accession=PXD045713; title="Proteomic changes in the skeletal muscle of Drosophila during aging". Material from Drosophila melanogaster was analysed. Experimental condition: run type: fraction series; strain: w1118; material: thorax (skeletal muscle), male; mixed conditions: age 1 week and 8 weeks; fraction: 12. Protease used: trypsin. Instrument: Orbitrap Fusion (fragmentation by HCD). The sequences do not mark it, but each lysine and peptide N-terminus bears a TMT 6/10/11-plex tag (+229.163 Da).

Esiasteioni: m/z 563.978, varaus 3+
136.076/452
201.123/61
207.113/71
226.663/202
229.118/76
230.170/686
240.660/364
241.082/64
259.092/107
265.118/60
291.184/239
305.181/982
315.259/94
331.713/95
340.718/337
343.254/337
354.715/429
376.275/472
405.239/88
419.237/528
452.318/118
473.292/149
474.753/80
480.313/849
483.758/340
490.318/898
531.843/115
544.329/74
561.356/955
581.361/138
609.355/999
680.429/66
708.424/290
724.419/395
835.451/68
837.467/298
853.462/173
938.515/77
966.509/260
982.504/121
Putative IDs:
1) LHEVEEYANK, probability 99%
Chemical formula: C70[13C]8H122N16[15N]2O23
Cleavages seen: 9 of 9
Source protein: Gamma-soluble NSF attachment protein (gammaSnap1, Q9U6R9)
Position in protein: 94-103
Residues the ladder does not order: none
Peak assignments:
136.076/452 "imm Y"
201.123/61 "EV-CO internal"
207.113/71 "?"
226.663/202 "?"
229.118/76 "EV internal"
230.170/686 "intact tag"
240.660/364 "b2(2+)"
241.082/64 "EE-H2O internal"
259.092/107 "EE internal"
265.118/60 "?"
291.184/239 "?"
305.181/982 "b3(2+)"
315.259/94 "a1"
331.713/95 "?"
340.718/337 "?"
343.254/337 "b1"
354.715/429 "b4(2+)"
376.275/472 "y1"
405.239/88 "?"
419.237/528 "b5(2+)"
452.318/118 "a2"
473.292/149 "y2-NH3"
474.753/80 "b6-H2O(2+)"
480.313/849 "b2"
483.758/340 "b6(2+)"
490.318/898 "y2"
531.843/115 "?"
544.329/74 "y3-NH3"
561.356/955 "y3"
581.361/138 "a3"
609.355/999 "b3"
680.429/66 "a4"
708.424/290 "b4"
724.419/395 "y4"
835.451/68 "y5-H2O"
837.467/298 "b5"
853.462/173 "y5"
938.515/77 "a6"
966.509/260 "b6"
982.504/121 "y6"